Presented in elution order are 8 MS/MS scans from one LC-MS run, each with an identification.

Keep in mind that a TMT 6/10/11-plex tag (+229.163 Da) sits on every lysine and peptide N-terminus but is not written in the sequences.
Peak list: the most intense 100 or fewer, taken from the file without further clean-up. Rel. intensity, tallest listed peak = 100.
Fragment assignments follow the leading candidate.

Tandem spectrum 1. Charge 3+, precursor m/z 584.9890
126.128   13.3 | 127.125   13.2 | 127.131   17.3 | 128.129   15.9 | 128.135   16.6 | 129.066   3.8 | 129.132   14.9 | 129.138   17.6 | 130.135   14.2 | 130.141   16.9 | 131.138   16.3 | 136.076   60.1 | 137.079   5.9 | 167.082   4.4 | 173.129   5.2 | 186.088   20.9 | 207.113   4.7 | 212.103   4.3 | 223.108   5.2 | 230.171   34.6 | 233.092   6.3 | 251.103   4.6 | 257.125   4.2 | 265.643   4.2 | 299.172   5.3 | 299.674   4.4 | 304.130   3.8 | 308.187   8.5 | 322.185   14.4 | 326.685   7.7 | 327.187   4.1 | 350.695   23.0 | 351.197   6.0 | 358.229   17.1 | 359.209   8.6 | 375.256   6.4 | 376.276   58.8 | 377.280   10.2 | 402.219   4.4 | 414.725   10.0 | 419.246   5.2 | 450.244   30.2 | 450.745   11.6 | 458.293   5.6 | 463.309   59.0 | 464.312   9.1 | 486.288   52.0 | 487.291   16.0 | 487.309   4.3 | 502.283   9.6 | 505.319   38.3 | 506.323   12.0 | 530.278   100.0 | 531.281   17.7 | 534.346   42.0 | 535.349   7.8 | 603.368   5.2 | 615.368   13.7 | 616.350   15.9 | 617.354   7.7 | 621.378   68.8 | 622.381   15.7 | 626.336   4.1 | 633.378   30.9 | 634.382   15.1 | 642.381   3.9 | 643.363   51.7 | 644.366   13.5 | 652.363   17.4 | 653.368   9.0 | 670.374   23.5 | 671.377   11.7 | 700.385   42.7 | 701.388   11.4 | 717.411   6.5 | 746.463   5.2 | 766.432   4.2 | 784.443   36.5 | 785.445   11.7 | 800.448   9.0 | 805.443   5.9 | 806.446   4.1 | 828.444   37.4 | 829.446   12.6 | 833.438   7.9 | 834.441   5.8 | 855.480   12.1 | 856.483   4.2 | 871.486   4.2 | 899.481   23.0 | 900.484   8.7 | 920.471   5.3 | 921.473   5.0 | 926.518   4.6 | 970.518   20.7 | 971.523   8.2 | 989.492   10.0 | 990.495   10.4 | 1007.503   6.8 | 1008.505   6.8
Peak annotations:
y1 +K	376.276
y2 +E	505.319
y3 +Q	633.378
y4 +L	746.463
b1 +Q	358.229
b2 +Q	486.288
b4 +PS	670.374
b5 +Y	833.438
b6 +S	920.471
b7 +S	1007.503
y2-H2O	487.309
y3-H2O	615.368
y3-NH3	616.350
y3-H2O++	308.187
b4-H2O	652.363
b7-H2O	989.492
a2	458.293
a4	642.381
a5	805.443
imm. Y	136.076
tag ion	230.171
reporter	126.128
reporter	127.125
reporter	127.131
reporter	128.129
reporter	128.135
reporter	129.132
reporter	129.138
reporter	130.135
reporter	130.141
reporter	131.138
imm. Y isotope	137.079
y1 isotope	377.280
b2 isotope	487.291
y2 isotope	506.323
y3-NH3 isotope	617.354
y3 isotope	634.382
b4-H2O isotope	653.368
b4 isotope	671.377
a5 isotope	806.446
b5 isotope	834.441
b6 isotope	921.473
b7-H2O isotope	990.495
b7 isotope	1008.505
Candidate: QQPSYSSLQEK [99%]
Error: -0.4 ppm; Intensity explained: 44%; Organism: Drosophila melanogaster; Measured neutral mass: 1751.945 Da; Order taken from the database: P3-S4

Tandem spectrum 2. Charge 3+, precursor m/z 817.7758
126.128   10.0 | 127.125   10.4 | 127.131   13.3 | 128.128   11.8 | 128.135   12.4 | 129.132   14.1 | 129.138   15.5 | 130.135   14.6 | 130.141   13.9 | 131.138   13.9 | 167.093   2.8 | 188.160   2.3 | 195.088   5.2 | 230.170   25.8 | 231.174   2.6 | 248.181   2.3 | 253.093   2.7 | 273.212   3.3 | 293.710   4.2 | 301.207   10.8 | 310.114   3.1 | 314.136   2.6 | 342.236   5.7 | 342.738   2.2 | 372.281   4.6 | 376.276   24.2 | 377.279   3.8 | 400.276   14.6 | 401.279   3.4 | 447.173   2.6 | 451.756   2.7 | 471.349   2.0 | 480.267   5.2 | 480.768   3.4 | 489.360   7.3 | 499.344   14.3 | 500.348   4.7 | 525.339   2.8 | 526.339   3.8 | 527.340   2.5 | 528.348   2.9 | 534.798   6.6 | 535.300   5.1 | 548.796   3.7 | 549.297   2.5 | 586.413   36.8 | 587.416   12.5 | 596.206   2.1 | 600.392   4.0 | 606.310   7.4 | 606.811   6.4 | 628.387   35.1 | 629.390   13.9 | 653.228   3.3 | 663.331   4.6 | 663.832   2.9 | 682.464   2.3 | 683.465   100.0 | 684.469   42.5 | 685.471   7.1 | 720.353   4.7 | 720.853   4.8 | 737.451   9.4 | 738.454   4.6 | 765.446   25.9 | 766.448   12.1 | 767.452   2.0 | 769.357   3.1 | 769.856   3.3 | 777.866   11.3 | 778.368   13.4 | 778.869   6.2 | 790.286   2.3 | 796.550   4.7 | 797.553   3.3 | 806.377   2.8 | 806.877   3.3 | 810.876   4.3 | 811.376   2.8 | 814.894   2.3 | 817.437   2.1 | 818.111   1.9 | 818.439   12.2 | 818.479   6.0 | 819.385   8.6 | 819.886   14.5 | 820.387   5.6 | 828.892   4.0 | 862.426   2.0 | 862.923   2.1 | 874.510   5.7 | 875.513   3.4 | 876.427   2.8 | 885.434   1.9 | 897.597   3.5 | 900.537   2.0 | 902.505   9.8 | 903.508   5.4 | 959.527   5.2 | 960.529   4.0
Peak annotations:
y1 +K	376.276
y2 +L	489.360
y3 +P	586.413
y3++	293.710
y4 +P	683.465
y4++	342.236
y5 +L	796.550
y6 +T	897.597
b1 +A	301.207
b2 +V	400.276
b3 +V	499.344
b4 +E	628.387
b5 +H	765.446
b6 +H	902.505
b6++	451.756
b7 +G	959.527
b7++	480.267
b8++ +H	548.796
b9++ +D	606.310
b10++ +N	663.331
b11++ +N	720.353
b12++ +D	777.866
b12-NH3++	769.357
b13-H2O++	819.385
b14-NH3++	876.427
a1	273.212
a2	372.281
a3	471.349
a4	600.392
a5	737.451
a6	874.510
HG-CO internal	167.093
HG internal	195.088
HD internal	253.093
GHD internal	310.114
HGHD internal	447.173
tag ion	230.170
reporter	126.128
reporter	127.125
reporter	127.131
reporter	128.128
reporter	128.135
reporter	129.132
reporter	129.138
reporter	130.135
reporter	130.141
reporter	131.138
tag ion isotope	231.174
y4++ isotope	342.738
y1 isotope	377.279
b2 isotope	401.279
b7++ isotope	480.768
b3 isotope	500.348
b8++ isotope	549.297
y3 isotope	587.416
b9++ isotope	606.811
b4 isotope	629.390
b10++ isotope	663.832
y4 isotope	684.469
y4 2nd isotope	685.471
b11++ isotope	720.853
a5 isotope	738.454
b5 isotope	766.448
b5 2nd isotope	767.452
b12-NH3++ isotope	769.856
b12++ isotope	778.368
b12++ 2nd isotope	778.869
y5 isotope	797.553
b13-H2O++ isotope	819.886
b13-H2O++ 2nd isotope	820.387
a6 isotope	875.513
b6 isotope	903.508
b7 isotope	960.529
Candidate: AVVEHHGHDNNDTLPPLK [99%]
Error: -0.7 ppm; Intensity explained: 89%; Organism: Drosophila melanogaster; Measured neutral mass: 2450.306 Da; Order taken from the database: none

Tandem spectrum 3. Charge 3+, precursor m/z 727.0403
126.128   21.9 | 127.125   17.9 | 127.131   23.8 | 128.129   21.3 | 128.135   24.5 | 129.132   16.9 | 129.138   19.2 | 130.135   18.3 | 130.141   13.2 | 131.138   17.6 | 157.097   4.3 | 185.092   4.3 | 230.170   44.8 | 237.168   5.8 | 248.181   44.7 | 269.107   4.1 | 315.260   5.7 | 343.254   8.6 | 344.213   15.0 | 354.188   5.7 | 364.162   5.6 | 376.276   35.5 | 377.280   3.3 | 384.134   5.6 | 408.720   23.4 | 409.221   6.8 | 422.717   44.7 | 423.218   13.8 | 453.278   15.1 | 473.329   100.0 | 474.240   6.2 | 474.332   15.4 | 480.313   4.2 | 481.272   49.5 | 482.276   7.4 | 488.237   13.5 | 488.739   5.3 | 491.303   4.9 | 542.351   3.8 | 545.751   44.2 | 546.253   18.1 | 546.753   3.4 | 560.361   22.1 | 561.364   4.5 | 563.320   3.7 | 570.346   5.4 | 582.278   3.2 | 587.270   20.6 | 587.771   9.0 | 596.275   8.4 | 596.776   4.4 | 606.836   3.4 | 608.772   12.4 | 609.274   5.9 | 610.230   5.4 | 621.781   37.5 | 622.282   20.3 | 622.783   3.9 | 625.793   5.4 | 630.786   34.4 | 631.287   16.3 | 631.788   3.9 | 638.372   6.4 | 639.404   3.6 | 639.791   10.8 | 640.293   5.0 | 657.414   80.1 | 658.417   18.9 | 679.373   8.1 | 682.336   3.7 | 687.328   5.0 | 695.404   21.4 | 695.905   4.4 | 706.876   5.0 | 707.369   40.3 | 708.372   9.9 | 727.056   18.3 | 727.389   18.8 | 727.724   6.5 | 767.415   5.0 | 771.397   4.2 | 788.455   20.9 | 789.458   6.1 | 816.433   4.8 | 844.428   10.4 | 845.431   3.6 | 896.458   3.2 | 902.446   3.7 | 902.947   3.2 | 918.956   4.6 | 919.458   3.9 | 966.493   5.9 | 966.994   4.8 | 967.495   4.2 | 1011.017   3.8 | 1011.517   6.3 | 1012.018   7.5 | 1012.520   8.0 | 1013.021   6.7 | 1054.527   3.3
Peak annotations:
y1 +K	376.276
y2 +P	473.329
y2++	237.168
y3 +S	560.361
y4 +P	657.414
y5 +M	788.455
b1 +N	344.213
b2 +H	481.272
b4 +PE	707.369
b4++	354.188
b5 +H	844.428
b5++	422.717
b6++ +M	488.237
b7++ +D	545.751
b8++ +T	596.275
b9++ +S	639.791
y3-H2O	542.351
y4-H2O	639.404
b8-H2O++	587.270
b9-H2O++	630.786
b10-H2O++	687.328
a2	453.278
a4	679.373
a5	816.433
PS-CO internal	157.097
PS internal	185.092
HM internal	269.107
HPE internal	364.162
HMD internal	384.134
PEHMD internal	610.230
tag ion	230.170
reporter	126.128
reporter	127.125
reporter	127.131
reporter	128.129
reporter	128.135
reporter	129.132
reporter	129.138
reporter	130.135
reporter	130.141
reporter	131.138
y1 isotope	377.280
b5++ isotope	423.218
y2 isotope	474.332
b2 isotope	482.276
b6++ isotope	488.739
b7++ isotope	546.253
b7++ 2nd isotope	546.753
y3 isotope	561.364
b8-H2O++ isotope	587.771
b8++ isotope	596.776
b9-H2O++ isotope	631.287
b9-H2O++ 2nd isotope	631.788
b9++ isotope	640.293
y4 isotope	658.417
b4 isotope	708.372
y5 isotope	789.458
b5 isotope	845.431
Candidate: NHPEHMDTSIMPSPK [99%]
Error: +1.1 ppm; Intensity explained: 73%; Organism: Drosophila melanogaster; Measured neutral mass: 2178.099 Da; Order taken from the database: P3-E4

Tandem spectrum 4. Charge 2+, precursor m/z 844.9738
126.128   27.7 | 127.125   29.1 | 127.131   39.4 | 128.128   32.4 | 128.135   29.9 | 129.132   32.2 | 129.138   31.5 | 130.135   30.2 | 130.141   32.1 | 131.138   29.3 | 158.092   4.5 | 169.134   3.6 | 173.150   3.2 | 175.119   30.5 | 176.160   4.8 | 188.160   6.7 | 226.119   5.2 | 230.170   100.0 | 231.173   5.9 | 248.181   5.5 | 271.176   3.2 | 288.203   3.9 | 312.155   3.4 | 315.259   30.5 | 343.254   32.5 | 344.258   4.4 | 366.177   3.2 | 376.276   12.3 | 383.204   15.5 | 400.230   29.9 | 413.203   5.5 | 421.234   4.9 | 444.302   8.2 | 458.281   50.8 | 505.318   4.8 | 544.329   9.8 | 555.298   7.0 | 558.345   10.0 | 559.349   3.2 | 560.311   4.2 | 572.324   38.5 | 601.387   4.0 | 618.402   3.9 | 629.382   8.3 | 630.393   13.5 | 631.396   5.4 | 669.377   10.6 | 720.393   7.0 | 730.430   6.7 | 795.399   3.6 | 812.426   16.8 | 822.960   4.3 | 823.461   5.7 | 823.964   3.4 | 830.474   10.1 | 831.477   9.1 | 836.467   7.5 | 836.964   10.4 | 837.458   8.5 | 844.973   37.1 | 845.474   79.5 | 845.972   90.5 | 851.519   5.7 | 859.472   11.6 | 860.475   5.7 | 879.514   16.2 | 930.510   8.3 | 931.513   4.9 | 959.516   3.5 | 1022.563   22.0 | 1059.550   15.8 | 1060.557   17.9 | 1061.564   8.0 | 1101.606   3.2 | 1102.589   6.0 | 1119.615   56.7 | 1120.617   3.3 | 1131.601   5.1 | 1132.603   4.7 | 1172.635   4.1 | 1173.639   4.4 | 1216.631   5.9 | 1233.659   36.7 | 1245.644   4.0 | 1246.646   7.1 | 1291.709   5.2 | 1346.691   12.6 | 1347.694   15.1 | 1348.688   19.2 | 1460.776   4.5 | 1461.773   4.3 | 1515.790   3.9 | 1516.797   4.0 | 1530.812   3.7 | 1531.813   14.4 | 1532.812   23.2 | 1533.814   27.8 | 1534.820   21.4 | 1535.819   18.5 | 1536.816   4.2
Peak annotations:
y1 +R	175.119
y2 +I	288.203
y5 +LQT	630.393
y7 +AE	830.474
y8 +E	959.516
y9 +T	1060.557
y10 +A	1131.601
y11 +N	1245.644
y12 +T	1346.691
b1 +L	343.254
b2 +T	444.302
b3 +N	558.345
b4 +A	629.382
b5 +T	730.430
b6 +E	859.472
b7 +A	930.510
b8 +E	1059.550
b9 +L	1172.635
y1-NH3	158.092
y2-NH3	271.176
a1	315.259
a4	601.387
a6	831.477
precursor-NH3++	836.467
precursor++	844.973
tag ion	230.170
reporter	126.128
reporter	127.125
reporter	127.131
reporter	128.128
reporter	128.135
reporter	129.132
reporter	129.138
reporter	130.135
reporter	130.141
reporter	131.138
tag ion isotope	231.173
b1 isotope	344.258
b3 isotope	559.349
y5 isotope	631.396
precursor-NH3++ isotope	836.964
precursor-NH3++ 2nd isotope	837.458
b6 isotope	860.475
b7 isotope	931.513
y9 isotope	1061.564
y10 isotope	1132.603
b9 isotope	1173.639
y12 isotope	1347.694
y12 2nd isotope	1348.688
Candidate: LTNATEAELQTIR [99%]
Error: +1.4 ppm; Intensity explained: 52%; Organism: Drosophila melanogaster; Measured neutral mass: 1687.933 Da; Order taken from the database: Q10-T11

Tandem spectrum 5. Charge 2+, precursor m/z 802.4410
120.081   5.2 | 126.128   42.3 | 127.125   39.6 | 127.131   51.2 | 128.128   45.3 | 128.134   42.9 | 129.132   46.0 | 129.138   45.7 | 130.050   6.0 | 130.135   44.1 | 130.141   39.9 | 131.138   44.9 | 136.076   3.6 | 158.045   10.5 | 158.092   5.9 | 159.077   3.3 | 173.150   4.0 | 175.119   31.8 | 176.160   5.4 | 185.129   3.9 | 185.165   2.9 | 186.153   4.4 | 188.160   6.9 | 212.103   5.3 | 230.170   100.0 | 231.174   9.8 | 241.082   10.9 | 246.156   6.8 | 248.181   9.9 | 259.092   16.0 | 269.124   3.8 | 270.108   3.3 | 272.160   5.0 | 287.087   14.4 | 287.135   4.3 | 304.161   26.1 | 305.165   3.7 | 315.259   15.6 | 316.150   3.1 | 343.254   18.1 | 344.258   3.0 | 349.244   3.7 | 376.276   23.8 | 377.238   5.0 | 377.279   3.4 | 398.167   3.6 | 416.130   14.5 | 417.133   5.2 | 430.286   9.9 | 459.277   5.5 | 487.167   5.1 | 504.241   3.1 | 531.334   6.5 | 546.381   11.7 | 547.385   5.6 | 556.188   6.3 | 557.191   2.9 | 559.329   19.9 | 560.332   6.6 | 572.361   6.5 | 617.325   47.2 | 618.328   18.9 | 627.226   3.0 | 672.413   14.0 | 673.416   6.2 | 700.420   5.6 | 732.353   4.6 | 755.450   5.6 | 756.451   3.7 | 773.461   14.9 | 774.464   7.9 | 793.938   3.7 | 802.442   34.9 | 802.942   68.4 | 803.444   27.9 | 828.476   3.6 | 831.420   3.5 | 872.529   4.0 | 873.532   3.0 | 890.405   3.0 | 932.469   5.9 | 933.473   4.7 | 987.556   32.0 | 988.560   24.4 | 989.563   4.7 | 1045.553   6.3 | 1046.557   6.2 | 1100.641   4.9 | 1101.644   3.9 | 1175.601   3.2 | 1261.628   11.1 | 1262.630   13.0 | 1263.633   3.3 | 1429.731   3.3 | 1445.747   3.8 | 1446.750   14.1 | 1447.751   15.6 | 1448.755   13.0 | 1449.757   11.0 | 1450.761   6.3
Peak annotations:
y1 +R	175.119
y2 +E	304.161
y4 +AE	504.241
y5 +L	617.325
y6 +D	732.353
y7 +V	831.420
y8 +T	932.469
y9 +L	1045.553
y11 +SE	1261.628
b1 +L	343.254
b2 +S	430.286
b3 +E	559.329
b4 +L	672.413
b5 +T	773.461
b6 +V	872.529
b7 +D	987.556
b8 +L	1100.641
y1-NH3	158.092
y2-NH3	287.135
b5-H2O	755.450
a1	315.259
a3	531.334
precursor++	802.442
LA internal	185.129
EE-H2O internal	241.082
EE internal	259.092
TVD internal	316.150
tag ion	230.170
reporter	126.128
reporter	127.125
reporter	127.131
reporter	128.128
reporter	128.134
reporter	129.132
reporter	129.138
reporter	130.135
reporter	130.141
reporter	131.138
tag ion isotope	231.174
y2 isotope	305.165
b1 isotope	344.258
b3 isotope	560.332
y5 isotope	618.328
b4 isotope	673.416
b5-H2O isotope	756.451
b5 isotope	774.464
b6 isotope	873.532
y8 isotope	933.473
b7 isotope	988.560
b7 2nd isotope	989.563
y9 isotope	1046.557
b8 isotope	1101.644
y11 isotope	1262.630
y11 2nd isotope	1263.633
Candidate: LSELTVDLAEER [99%]
Error: +0.4 ppm; Intensity explained: 73%; Organism: Drosophila melanogaster; Measured neutral mass: 1602.867 Da; Order taken from the database: A9-E10

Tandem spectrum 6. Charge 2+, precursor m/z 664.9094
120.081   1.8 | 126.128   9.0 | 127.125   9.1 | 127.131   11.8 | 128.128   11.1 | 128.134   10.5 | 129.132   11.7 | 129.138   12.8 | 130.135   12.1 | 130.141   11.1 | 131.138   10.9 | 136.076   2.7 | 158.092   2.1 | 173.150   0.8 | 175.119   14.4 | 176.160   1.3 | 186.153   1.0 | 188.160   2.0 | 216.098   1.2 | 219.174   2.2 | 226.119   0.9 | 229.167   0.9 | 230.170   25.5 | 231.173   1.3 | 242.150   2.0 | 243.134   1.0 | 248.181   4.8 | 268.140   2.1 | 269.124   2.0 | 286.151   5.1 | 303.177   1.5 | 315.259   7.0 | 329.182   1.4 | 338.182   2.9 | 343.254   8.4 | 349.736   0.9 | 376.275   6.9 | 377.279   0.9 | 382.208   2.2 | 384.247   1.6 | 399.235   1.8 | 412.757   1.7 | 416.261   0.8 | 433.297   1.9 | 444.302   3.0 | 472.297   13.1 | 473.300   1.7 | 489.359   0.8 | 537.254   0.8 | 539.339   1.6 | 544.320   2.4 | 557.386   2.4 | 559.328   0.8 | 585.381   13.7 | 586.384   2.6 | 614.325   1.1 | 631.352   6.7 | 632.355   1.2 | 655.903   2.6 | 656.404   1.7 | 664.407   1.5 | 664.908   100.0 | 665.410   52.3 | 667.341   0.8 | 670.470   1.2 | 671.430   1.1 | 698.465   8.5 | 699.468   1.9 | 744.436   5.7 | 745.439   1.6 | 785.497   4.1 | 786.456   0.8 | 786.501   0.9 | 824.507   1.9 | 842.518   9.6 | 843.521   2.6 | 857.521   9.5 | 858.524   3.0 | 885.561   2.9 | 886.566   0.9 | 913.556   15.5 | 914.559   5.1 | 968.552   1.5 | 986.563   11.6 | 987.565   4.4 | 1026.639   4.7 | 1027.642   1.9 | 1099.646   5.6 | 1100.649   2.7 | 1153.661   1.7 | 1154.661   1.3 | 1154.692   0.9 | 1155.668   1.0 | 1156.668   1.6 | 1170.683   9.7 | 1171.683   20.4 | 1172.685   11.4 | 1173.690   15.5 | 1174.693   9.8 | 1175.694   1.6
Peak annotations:
y1 +R	175.119
y2 +Q	303.177
y3 +L	416.261
y5 +GA	544.320
y6 +S	631.352
y7 +I	744.436
y8 +L	857.521
y9 +E	986.563
b1 +L	343.254
b2 +E	472.297
b3 +L	585.381
b4 +I	698.465
b5 +S	785.497
b6 +G	842.518
b7 +A	913.556
b8 +L	1026.639
b9 +Q	1154.692
y1-NH3	158.092
y2-NH3	286.151
y3-NH3	399.235
y6-NH3	614.325
y9-H2O	968.552
b6-H2O	824.507
a1	315.259
a2	444.302
a3	557.386
a4	670.470
a7	885.561
precursor-H2O++	655.903
precursor++	664.908
SGA internal	216.098
LQ internal	242.150
EL internal	243.134
ISGA internal	329.182
tag ion	230.170
reporter	126.128
reporter	127.125
reporter	127.131
reporter	128.128
reporter	128.134
reporter	129.132
reporter	129.138
reporter	130.135
reporter	130.141
reporter	131.138
tag ion isotope	231.173
b2 isotope	473.300
b3 isotope	586.384
y6 isotope	632.355
precursor-H2O++ isotope	656.404
precursor++ isotope	665.410
b4 isotope	699.468
y7 isotope	745.439
b5 isotope	786.501
b6 isotope	843.521
y8 isotope	858.524
a7 isotope	886.566
b7 isotope	914.559
y9 isotope	987.565
b8 isotope	1027.642
Candidate: LELISGALQR [99%]
Error: +1.2 ppm; Intensity explained: 79%; Organism: Drosophila melanogaster; Measured neutral mass: 1327.804 Da; Order taken from the database: none

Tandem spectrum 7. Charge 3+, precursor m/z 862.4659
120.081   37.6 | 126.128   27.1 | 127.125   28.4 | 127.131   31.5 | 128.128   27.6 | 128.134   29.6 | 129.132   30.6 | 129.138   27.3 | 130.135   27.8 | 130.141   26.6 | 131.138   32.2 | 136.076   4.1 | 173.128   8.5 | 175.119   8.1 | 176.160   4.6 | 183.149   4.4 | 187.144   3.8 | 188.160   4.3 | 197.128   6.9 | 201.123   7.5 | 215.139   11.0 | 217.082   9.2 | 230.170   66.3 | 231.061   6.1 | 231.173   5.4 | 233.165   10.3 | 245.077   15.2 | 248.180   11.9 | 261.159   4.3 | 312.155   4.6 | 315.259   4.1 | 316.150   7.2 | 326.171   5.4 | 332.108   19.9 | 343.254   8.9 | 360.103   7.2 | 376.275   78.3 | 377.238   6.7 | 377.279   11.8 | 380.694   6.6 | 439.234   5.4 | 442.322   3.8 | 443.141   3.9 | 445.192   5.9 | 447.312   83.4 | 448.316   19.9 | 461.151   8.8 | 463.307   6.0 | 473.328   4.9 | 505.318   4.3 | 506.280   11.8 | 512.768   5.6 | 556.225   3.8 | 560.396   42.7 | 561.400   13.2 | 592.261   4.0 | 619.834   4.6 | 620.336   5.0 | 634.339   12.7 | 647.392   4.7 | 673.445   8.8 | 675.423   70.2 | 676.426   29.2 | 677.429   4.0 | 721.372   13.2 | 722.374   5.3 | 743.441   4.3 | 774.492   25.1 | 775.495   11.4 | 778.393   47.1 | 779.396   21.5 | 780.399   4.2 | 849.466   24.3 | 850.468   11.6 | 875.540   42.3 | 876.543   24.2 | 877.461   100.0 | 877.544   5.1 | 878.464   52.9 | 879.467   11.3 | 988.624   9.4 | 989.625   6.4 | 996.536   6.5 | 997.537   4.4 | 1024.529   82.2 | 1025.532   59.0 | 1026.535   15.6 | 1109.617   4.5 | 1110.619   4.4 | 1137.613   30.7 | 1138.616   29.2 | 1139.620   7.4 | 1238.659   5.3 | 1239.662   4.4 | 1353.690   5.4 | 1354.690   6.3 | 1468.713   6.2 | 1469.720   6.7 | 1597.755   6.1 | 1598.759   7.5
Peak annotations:
y1 +K	376.275
y2 +A	447.312
y3 +I	560.396
y4 +D	675.423
y5 +V	774.492
y6 +T	875.540
y7 +I	988.624
b1 +F	377.238
b2 +E	506.280
b3 +Q	634.339
b4 +S	721.372
b5 +G	778.393
b6 +V	877.461
b7 +F	1024.529
b8 +I	1137.613
b9 +T	1238.659
b10 +D	1353.690
b11 +D	1468.713
b12 +E	1597.755
a6	849.466
a7	996.536
a8	1109.617
TV-CO internal	173.128
IT-CO internal	187.144
IT-H2O internal	197.128
TV internal	201.123
IT internal	215.139
TD internal	217.082
DD internal	231.061
FI-CO internal	233.165
DE internal	245.077
FI internal	261.159
TVD internal	316.150
TDD internal	332.108
DDE internal	360.103
ITDD internal	445.192
TDDE internal	461.151
imm. F	120.081
tag ion	230.170
reporter	126.128
reporter	127.125
reporter	127.131
reporter	128.128
reporter	128.134
reporter	129.132
reporter	129.138
reporter	130.135
reporter	130.141
reporter	131.138
tag ion isotope	231.173
y1 isotope	377.279
y2 isotope	448.316
y3 isotope	561.400
y4 isotope	676.426
y4 2nd isotope	677.429
b4 isotope	722.374
y5 isotope	775.495
b5 isotope	779.396
b5 2nd isotope	780.399
a6 isotope	850.468
y6 isotope	876.543
y6 2nd isotope	877.544
b6 isotope	878.464
b6 2nd isotope	879.467
y7 isotope	989.625
a7 isotope	997.537
b7 isotope	1025.532
b7 2nd isotope	1026.535
a8 isotope	1110.619
b8 isotope	1138.616
b8 2nd isotope	1139.620
b9 isotope	1239.662
b10 isotope	1354.690
b11 isotope	1469.720
b12 isotope	1598.759
Candidate: FEQSGVFITDDEITVDIAK [99%]
Error: +3.1 ppm; Intensity explained: 92%; Organism: Drosophila melanogaster; Measured neutral mass: 2584.376 Da; Order taken from the database: none

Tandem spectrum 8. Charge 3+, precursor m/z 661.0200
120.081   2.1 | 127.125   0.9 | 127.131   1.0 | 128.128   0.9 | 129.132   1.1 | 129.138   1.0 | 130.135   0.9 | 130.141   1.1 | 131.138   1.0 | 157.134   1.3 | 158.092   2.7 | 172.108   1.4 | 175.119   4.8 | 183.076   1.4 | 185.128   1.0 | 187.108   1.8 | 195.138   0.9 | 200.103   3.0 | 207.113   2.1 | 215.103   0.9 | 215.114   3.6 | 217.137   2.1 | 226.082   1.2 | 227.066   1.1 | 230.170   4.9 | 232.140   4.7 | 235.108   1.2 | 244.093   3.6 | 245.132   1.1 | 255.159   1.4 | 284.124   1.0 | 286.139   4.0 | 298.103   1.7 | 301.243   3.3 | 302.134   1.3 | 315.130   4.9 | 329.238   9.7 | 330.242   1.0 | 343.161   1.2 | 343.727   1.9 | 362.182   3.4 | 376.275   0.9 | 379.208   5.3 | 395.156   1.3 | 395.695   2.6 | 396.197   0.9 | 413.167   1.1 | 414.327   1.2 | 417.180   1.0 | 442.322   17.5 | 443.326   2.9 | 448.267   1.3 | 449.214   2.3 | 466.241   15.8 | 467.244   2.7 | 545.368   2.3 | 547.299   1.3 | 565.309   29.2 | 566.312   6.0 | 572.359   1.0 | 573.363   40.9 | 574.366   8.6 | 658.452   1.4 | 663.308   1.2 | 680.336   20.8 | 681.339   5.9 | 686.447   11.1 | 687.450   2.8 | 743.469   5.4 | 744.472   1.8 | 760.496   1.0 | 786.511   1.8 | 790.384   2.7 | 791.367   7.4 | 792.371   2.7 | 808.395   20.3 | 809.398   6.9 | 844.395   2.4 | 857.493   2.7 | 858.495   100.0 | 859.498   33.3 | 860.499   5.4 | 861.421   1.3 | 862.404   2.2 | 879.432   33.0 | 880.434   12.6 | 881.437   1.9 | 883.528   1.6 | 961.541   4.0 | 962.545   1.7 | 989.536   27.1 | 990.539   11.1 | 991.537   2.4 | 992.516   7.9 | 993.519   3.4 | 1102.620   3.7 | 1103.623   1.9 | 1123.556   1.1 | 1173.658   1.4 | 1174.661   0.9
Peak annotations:
y1 +R	175.119
y2 +G	232.140
y3 +F	379.208
y4 +S	466.241
y5 +V	565.309
y6 +D	680.336
y7 +Q	808.395
y8 +A	879.432
y9 +L	992.516
y10 +M	1123.556
b1 +V	329.238
b2 +L	442.322
b3 +M	573.363
b4 +I	686.447
b5 +G	743.469
b6 +D	858.495
b7 +M	989.536
b8 +L	1102.620
b9 +A	1173.658
y1-NH3	158.092
y2-NH3	215.114
y3-NH3	362.182
y4-NH3	449.214
y5-H2O	547.299
y6-NH3	663.308
y7-H2O	790.384
y7-NH3	791.367
y7-H2O++	395.695
y8-H2O	861.421
y8-NH3	862.404
a1	301.243
a2	414.327
a3	545.368
a4	658.452
a7	961.541
LA-CO internal	157.134
AQ-CO internal	172.108
LA internal	185.128
VS internal	187.108
AQ internal	200.103
SF-CO internal	207.113
DV internal	215.103
LM-CO internal	217.137
SF internal	235.108
QD internal	244.093
LM internal	245.132
DVS-H2O internal	284.124
IGD internal	286.139
DVS internal	302.134
AQD internal	315.130
QDV internal	343.161
MIGD internal	417.180
imm. F	120.081
tag ion	230.170
reporter	127.125
reporter	127.131
reporter	128.128
reporter	129.132
reporter	129.138
reporter	130.135
reporter	130.141
reporter	131.138
b1 isotope	330.242
y7-H2O++ isotope	396.197
b2 isotope	443.326
y4 isotope	467.244
y5 isotope	566.312
b3 isotope	574.366
y6 isotope	681.339
b4 isotope	687.450
b5 isotope	744.472
y7-NH3 isotope	792.371
y7 isotope	809.398
b6 isotope	859.498
b6 2nd isotope	860.499
y8 isotope	880.434
y8 2nd isotope	881.437
a7 isotope	962.545
b7 isotope	990.539
b7 2nd isotope	991.537
y9 isotope	993.519
b8 isotope	1103.623
b9 isotope	1174.661
Candidate: VLMIGDMLAQDVSFGR [99%]
Error: +0.3 ppm; Intensity explained: 96%; Organism: Drosophila melanogaster; Measured neutral mass: 1980.038 Da; Order taken from the database: none

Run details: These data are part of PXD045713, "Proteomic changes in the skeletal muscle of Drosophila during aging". Taxonomy: Drosophila melanogaster. The sample: run type: fraction series; strain: w1118; material: thorax (skeletal muscle), male; mixed conditions: age 1 week and 8 weeks; fraction: 13. The peptides result from digestion with trypsin. Tandem mass spectra were obtained on Orbitrap Fusion by means of HCD fragmentation.